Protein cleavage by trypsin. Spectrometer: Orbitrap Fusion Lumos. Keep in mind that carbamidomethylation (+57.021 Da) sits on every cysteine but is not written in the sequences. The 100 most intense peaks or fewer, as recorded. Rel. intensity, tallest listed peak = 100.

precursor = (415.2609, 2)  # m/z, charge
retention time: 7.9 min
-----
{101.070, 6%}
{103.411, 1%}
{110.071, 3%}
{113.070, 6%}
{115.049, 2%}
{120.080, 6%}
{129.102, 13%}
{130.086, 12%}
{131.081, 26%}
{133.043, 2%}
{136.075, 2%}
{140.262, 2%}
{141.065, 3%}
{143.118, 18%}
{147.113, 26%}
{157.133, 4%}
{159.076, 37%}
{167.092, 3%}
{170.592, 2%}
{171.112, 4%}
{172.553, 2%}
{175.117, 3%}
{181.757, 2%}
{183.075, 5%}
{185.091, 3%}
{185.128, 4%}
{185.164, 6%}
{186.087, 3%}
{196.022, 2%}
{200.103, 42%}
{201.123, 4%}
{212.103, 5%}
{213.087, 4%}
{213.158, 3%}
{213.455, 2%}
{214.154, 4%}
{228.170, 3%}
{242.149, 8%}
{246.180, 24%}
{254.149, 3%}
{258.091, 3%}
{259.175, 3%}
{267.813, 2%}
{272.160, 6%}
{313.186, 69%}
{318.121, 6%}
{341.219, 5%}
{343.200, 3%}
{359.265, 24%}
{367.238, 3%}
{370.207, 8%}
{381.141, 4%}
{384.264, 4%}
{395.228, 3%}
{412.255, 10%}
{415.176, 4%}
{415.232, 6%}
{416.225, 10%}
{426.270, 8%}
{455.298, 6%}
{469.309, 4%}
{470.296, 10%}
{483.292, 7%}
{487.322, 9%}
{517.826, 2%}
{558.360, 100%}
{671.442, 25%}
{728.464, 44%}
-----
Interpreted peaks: imm(Q) (101.070), y1-H2O (129.102), y1-NH3 (130.086), a2 (131.081), b2-H2O (141.065), int(GI-CO) (143.118), y1 (147.113), int(IA-CO) (157.133), b2 (159.076), int(GI) (171.112), int(IA) (185.128), int(LV-CO) (185.164), int(AQ) (200.103), int(LV) (213.158), int(QL-CO) (214.154), y2-H2O (228.170), int(QL) (242.149), y2 (246.180), b3-H2O (254.149), b3 (272.160), int(IAQ) (313.186), int(QLV) (341.219), b4 (343.200), y3 (359.265), int(GIAQ) (370.207), int(AQLV) (412.255), int(IAQL) (426.270), y4-H2O (469.309), y4-NH3 (470.296), y4 (487.322), y5 (558.360), y6 (671.442), y7 (728.464)
Peptide: TGIAQLVK - 99%
Elemental formula: C37H68N10O11 | Error: +0.4 ppm | Backbone bonds with an ion: 7 of 7 | Precursor neutral mass: 828.507 Da